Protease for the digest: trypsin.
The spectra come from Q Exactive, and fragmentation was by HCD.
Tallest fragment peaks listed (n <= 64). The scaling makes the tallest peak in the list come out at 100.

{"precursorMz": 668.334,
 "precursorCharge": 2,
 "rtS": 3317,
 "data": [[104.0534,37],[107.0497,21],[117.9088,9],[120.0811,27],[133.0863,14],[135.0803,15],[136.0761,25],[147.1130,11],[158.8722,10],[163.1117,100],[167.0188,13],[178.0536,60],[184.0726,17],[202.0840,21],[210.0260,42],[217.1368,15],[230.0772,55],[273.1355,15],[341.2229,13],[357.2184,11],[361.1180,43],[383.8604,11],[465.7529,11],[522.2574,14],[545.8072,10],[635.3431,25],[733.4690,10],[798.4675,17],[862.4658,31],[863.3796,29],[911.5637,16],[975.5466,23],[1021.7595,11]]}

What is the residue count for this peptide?
Number of residues: 11.

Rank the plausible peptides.
#1 NDMINILM(+15.99)EVK (prob. 0.99)

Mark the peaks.
230.0772 -> b2 | 361.1180 -> b3 | 104.0534 -> Imm-M | 862.4658 -> y7 | 635.3431 -> y5 | 975.5466 -> y8 | 202.0840 -> a2 | 798.4675 -> y7-CH4SO | 522.2574 -> y4 | 147.1130 -> y1 | 357.2184 -> y3-H2O

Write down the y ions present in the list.
y1, y4, y5, y7 and y8.

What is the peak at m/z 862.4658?
Ion: y7. m/z: 862.4658. Corresponds to the last 7 residues (NILMEVK), charge 1+.

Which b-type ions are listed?
b2 and b3.